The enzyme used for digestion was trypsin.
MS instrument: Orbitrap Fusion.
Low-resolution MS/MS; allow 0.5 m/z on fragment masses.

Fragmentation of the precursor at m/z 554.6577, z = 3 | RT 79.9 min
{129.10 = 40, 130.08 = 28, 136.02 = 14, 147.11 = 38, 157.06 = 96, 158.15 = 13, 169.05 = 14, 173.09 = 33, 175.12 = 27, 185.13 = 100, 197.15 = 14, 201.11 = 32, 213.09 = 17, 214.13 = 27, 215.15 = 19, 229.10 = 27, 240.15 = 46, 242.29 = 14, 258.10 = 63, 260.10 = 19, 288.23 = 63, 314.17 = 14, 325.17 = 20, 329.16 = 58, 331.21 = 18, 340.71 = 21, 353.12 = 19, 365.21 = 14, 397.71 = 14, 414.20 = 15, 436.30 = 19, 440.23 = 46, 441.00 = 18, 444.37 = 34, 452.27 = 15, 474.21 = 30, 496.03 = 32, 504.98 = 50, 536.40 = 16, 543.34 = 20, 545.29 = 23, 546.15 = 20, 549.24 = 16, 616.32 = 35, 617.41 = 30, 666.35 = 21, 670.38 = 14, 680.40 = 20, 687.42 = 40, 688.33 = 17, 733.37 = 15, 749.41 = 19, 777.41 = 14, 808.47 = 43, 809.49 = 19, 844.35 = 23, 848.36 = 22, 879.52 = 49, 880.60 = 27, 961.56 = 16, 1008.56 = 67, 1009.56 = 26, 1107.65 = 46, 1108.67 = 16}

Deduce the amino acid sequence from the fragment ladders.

Precursor m/z 554.6577, charge 3+, neutral mass 1660.951 Da.

y series, read from the C-terminus, beginning at water plus a proton (19.018):
y1 147.11: +128.09 = K/Q
y2 260.10: +112.99 = L/I
y3 331.21: +71.11 = A
y4 444.37: +113.16 = L/I
y5 543.34: +98.97 = V
y6 680.40: +137.06 = H
y 808.47: +128.07 = a gap that could be K/Q, or A + G
y 879.52: +71.05 = A
y 1008.56: +129.04 = E
y 1107.65: +99.09 = V
From the final y ion to the whole peptide (MH+): 554.31 = a gap, left open

Stepping through the b ions from the N-terminus, beginning from a proton (1.007):
b2 185.13: +184.12 = a gap that could be A + L/I, or P + S
b3 314.17: +129.04 = E

From b 314.17, y 1107.65 and the neutral mass: 241.15 = a gap that could be K/Q + L/I

Sequence with mass gaps: [gap 184.12]E[gap 241.15]VEA[gap 128.07]HVLAL(K/Q). L is written for L/I.

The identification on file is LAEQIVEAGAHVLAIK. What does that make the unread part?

The gap of 184.12 is LA, calculated 184.121.
The gap of 241.15 is QI, calculated 241.143.
The gap of 128.07 is GA, calculated 128.059.
The whole peptide comes to 1660.951 Da, against 1660.951 measured.

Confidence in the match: 99%
Annotation: b2 at 185.13, a2 at 157.06, y10 at 1008.56, y10++ at 504.98, y9 at 879.52, y11 at 1107.65, y9++ at 440.23, y8 at 808.47, y1-H2O at 129.10, y1 at 147.11, y4 at 444.37, y9 M+1 at 880.60, y10 M+1 at 1009.56, y11-H2O++ at 545.29, y6++ at 340.71, y6 at 680.40, y5 at 543.34, y8 M+1 at 809.49, b15-H2O++ at 749.41, y2 at 260.10, y3 at 331.21, y11 M+1 at 1108.67, a4 at 414.20, b3 at 314.17